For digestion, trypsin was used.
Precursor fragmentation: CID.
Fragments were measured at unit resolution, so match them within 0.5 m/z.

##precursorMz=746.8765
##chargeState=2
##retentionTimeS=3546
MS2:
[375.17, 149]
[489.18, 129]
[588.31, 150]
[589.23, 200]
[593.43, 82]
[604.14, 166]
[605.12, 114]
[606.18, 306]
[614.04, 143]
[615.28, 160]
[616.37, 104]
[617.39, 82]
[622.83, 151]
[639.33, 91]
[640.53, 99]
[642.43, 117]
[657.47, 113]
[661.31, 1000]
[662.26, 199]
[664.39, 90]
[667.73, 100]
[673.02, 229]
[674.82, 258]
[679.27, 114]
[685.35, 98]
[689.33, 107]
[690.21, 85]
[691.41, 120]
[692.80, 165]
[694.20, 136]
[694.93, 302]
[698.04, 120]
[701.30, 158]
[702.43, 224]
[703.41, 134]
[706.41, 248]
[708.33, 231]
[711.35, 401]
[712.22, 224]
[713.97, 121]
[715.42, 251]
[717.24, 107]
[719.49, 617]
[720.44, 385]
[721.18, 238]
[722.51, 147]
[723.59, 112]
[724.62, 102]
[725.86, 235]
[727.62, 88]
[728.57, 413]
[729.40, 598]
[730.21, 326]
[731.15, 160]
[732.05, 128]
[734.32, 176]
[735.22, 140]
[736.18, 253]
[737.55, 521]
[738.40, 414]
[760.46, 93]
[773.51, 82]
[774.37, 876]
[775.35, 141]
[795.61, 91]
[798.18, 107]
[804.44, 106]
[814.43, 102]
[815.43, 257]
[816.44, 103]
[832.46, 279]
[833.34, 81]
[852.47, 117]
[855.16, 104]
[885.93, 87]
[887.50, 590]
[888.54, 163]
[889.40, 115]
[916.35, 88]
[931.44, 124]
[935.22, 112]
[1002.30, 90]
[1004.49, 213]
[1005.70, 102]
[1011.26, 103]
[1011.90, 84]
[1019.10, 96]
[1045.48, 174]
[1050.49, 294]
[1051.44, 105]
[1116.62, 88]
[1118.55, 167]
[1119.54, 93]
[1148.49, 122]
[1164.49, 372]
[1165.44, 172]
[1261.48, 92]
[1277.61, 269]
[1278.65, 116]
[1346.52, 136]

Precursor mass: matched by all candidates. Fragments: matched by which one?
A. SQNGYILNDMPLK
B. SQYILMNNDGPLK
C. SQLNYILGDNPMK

C, peptide SQLNYILGDNPMK. For the b and y ions, the match counts are 6 for A, 7 for B and 18 for C.

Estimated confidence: near certain, 99%
Fragment ions:
ion	m/z
y3	375.17
y4	489.18
y5	604.14
y6	661.31
y7	774.37
y8	887.50
y9	1050.49
y10	1164.49
y11	1277.61
y11 2+	639.33
b5	606.18
b6	719.49
b7	832.46
b9	1004.49
b10	1118.55
b5-H2O	588.31
b5-NH3	589.23
b6-H2O	701.30
b7-H2O	814.43
b7-NH3	815.43
precursor-H2O 2+	737.55
y6 isotope	662.26
y7 isotope	775.35
b7-NH3 isotope	816.44
b7 isotope	833.34
y8 isotope	888.54
y9 isotope	1051.44
b10 isotope	1119.54
y10 isotope	1165.44
y11 isotope	1278.65